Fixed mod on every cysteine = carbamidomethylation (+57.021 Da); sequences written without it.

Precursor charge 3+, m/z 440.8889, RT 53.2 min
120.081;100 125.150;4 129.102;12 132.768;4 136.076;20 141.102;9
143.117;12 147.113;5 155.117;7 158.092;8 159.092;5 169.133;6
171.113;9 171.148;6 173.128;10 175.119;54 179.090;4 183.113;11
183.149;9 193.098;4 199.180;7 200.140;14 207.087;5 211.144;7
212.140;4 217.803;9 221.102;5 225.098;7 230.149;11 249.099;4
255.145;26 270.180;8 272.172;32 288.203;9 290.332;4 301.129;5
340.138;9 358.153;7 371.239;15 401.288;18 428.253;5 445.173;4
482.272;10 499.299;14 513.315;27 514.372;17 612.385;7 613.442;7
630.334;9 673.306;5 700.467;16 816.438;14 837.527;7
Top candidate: FGYHSVMQVPR [99%]
Mods: none
Chemical formula: C60H89N17O15S
Cleavages seen: 6 of 10
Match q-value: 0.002
Protein: Large ribosomal subunit protein uL5 (rplE, B4F1J6)
Position in protein: 20-30
Organism: Proteus mirabilis
Neutral mass: 1319.645 Da
Specificity: one end was not made by the enzyme
Peak labels:
120.081 → Imm-F
175.119 → y1+
272.172 → y2+
255.145 → y2-NH3+
136.076 → Imm-Y
371.239 → y3+
816.438 → y7+
499.299 → y4+
482.272 → y4-NH3+
630.334 → y5+
158.092 → y1-NH3+
358.153 → int GYH
225.098 → int HS
673.306 → b6-H2O+
207.087 → int HS-H2O
301.129 → int YH

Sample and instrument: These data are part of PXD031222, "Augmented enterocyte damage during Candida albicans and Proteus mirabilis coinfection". Organisms in this study: Candida albicans and Proteus mirabilis HI4320. Digested with trypsin. The measurements were made on Q Exactive HF.